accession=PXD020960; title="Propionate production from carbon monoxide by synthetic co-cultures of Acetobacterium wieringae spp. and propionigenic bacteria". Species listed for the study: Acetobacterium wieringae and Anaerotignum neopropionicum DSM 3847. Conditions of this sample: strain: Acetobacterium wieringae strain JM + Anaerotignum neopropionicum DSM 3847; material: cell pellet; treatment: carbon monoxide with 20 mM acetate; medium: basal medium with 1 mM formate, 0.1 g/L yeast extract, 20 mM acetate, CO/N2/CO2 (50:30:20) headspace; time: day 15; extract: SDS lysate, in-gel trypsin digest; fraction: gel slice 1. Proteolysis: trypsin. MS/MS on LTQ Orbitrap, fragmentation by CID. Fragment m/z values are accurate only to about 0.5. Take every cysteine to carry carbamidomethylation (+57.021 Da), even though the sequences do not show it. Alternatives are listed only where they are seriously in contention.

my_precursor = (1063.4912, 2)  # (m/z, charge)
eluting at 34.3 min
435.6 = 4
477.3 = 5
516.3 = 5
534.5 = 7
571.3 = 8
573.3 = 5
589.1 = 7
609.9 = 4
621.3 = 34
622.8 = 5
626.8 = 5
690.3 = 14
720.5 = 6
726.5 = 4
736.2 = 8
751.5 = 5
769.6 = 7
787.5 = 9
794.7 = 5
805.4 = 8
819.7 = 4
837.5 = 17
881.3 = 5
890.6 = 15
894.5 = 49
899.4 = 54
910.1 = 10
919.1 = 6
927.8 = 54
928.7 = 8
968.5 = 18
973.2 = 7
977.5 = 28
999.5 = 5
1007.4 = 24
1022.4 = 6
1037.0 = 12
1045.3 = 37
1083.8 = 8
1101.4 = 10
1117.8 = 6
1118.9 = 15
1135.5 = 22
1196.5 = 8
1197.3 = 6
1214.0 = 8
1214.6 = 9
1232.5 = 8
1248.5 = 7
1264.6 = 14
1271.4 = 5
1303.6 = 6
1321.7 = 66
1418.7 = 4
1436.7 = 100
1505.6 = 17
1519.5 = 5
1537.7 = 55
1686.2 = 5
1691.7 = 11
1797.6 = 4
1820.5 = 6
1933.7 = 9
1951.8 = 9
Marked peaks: b6-H2O (571.3) | b6 (589.1) | y5 (621.3) | b7 (690.3) | y6 (736.2) | y14++ (769.6) | b8 (805.4) | y7 (837.5) | y16-H2O++ (890.6) | y8 (894.5) | y16++ (899.4) | y17-H2O++ (919.1) | y17++ (927.8) | y18-H2O++ (968.5) | y18++ (977.5) | y9 (1007.4) | b11-H2O (1101.4) | y10 (1135.5) | b12-H2O (1214.6) | b12 (1232.5) | y11 (1264.6) | b13-H2O (1271.4) | y12-H2O (1303.6) | y12 (1321.7) | y13-H2O (1418.7) | y13 (1436.7) | b15 (1505.6) | y14 (1537.7) | b17 (1691.7) | b19-H2O (1933.7) | b19 (1951.8)
Leading candidate: GDVGPYTN[Deamidated]GEQLGTDGEFLR
Reliability: very strong, 99%
Other contenders: none in contention
Modifications: deamidation on N8
Theoretical neutral mass: 2124.9600 Da
Error: +3.7 ppm
Source protein: Clostridial hydrophobic W (FXB42_07820, A0A5D0WNU2)
Location: 163-182
Taxon: Acetobacterium wieringae
Stretches of unproven order: G1-D2, P5-Y6, G16-E17, F18-L19